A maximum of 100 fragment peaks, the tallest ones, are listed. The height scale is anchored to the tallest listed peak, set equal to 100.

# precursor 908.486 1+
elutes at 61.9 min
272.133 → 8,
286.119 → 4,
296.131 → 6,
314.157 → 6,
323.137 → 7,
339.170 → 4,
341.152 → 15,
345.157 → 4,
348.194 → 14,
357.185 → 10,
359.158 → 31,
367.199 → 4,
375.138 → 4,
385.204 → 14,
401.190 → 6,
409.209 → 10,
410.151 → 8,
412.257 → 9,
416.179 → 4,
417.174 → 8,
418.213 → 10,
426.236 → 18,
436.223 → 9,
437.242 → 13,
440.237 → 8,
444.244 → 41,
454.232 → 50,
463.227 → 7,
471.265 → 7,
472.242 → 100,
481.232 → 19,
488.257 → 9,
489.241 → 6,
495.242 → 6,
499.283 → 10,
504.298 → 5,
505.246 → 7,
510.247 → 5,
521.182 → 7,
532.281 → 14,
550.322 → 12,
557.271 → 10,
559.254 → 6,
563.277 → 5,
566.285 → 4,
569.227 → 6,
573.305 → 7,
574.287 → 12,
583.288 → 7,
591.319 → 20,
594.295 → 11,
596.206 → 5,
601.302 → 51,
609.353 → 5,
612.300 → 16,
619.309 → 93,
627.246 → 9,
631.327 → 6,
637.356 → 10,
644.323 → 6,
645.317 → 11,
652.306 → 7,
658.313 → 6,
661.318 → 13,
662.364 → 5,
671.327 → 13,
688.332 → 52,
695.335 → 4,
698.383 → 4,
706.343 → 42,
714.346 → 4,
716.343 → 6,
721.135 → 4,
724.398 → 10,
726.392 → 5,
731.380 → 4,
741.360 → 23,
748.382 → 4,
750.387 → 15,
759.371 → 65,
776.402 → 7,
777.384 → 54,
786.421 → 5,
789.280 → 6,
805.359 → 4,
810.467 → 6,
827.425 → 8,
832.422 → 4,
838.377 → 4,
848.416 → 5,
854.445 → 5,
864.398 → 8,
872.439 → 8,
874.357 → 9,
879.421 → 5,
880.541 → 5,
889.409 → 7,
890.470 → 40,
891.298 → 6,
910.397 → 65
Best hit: SPSSLFSAL (0.99)
Formula: C41H65N9O14 | Theoretical neutral mass: 907.4651 Da | Cleavages seen: 7 of 8 | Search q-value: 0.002 | Measured neutral mass: 907.479 Da | Order not fixed by the main ion series: S1-P2
Matched peaks: 341.152 -> b4-H2O, 348.194 -> internal SLF, 359.158 -> b4, 385.204 -> internal PSSL, 437.242 -> y4, 444.244 -> a5, 454.232 -> b5-H2O, 472.242 -> b5, 532.281 -> internal PSSLF, 550.322 -> y5, 591.319 -> a6, 601.302 -> b6-H2O, 619.309 -> b6, 637.356 -> y6, 688.332 -> b7-H2O, 706.343 -> b7, 724.398 -> y7, 759.371 -> b8-H2O, 777.384 -> b8, 890.470 -> prec-H2O

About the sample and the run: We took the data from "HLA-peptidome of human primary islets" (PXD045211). The analysed material came from Homo sapiens. The study asks how interferon-alpha changes the HLA class I peptide repertoire presented by pancreatic beta cells, relevant to type 1 diabetes. This dataset holds the validation arm: HLA-I-bound peptides eluted from untreated primary human islet preparations from two non-diabetic donors, each injected twice. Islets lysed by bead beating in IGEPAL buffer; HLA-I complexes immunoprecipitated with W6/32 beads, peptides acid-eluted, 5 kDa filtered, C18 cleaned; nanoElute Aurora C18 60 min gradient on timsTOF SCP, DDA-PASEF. The sample: material: pancreatic islets; clinical group: non-diabetic donor; treatment: none (untreated); extract: HLA class I-bound peptides (W6/32 immunoprecipitation). No protease was added before measurement. MS used: timsTOF SCP.